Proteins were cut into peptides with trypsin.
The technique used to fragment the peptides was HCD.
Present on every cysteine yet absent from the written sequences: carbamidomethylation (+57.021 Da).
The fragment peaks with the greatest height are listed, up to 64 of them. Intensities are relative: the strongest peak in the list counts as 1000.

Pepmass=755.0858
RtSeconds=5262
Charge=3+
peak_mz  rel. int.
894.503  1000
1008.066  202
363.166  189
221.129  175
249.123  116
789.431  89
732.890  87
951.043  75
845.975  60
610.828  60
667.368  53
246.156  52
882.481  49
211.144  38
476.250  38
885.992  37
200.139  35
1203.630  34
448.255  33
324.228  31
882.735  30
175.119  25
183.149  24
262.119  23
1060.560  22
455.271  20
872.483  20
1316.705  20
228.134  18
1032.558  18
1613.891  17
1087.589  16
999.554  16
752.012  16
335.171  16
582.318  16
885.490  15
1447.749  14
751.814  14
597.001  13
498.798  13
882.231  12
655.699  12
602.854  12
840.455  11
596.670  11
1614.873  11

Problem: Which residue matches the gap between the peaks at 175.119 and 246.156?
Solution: It works out to 71.037, which fits alanine (A) (residue mass 71.037).

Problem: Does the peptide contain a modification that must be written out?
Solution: The answer is no.

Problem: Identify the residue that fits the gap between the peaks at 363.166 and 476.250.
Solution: The distance between the peaks is 113.084, which fits the residue mass of leucine or isoleucine (L/I), 113.084.

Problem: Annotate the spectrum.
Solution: {"175.119": "y1 +R", "246.156": "y2 +A", "582.318": "y11++", "610.828": "y12++ +G", "667.368": "y13++ +L", "732.890": "y14++ +M", "789.431": "y15++ +L", "845.975": "y16++ +L", "894.503": "y17++ +P", "951.043": "y18++ +L", "1008.066": "y19++ +N", "249.123": "b2 +TF", "363.166": "b3 +N", "476.250": "b4 +L", "1032.558": "y9-NH3", "1203.630": "y12-NH3", "1316.705": "y13-NH3", "1447.749": "y14-NH3", "885.490": "y17-H2O++", "885.992": "y17-NH3++", "999.554": "y19-NH3++", "221.129": "a2", "335.171": "a3", "448.255": "a4", "183.149": "LP-CO internal", "200.139": "NL-CO internal", "211.144": "LP internal", "228.134": "NL internal", "262.119": "FN internal", "324.228": "LPL internal", "455.271": "PLLM internal"}

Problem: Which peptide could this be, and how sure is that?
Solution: TFNLPLLMLGGGGYTIRNVAR
Match probability: 0.99
Competing matches: none

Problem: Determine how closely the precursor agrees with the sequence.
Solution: Computed m/z 755.0842, giving +2.2 ppm error.